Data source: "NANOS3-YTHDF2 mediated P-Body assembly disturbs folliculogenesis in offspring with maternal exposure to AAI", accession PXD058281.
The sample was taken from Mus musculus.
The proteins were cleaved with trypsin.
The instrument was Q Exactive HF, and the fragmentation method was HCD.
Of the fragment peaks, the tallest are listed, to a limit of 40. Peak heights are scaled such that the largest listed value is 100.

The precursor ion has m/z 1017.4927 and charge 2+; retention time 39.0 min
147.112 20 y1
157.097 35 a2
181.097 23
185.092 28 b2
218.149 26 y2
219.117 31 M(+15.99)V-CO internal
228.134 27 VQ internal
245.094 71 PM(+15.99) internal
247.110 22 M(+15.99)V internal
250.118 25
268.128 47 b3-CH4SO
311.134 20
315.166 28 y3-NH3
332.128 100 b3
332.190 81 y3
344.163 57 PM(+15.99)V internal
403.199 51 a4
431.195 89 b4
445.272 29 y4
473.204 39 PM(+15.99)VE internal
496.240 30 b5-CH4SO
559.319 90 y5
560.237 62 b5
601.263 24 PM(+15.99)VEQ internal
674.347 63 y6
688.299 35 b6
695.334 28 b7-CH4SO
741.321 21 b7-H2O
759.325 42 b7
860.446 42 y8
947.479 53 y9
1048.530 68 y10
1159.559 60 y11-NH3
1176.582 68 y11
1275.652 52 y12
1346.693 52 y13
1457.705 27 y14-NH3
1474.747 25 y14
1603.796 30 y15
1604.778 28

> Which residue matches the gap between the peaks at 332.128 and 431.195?
Spacing 99.067 -> valine (V), residue mass 99.068.

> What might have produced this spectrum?
  SPM(+15.99)VEQAVQTSSVDNLNAK (near certain, 99%)

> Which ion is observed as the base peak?
m/z 332.128 = b3; the first 3 residues (SPM), charge 1+.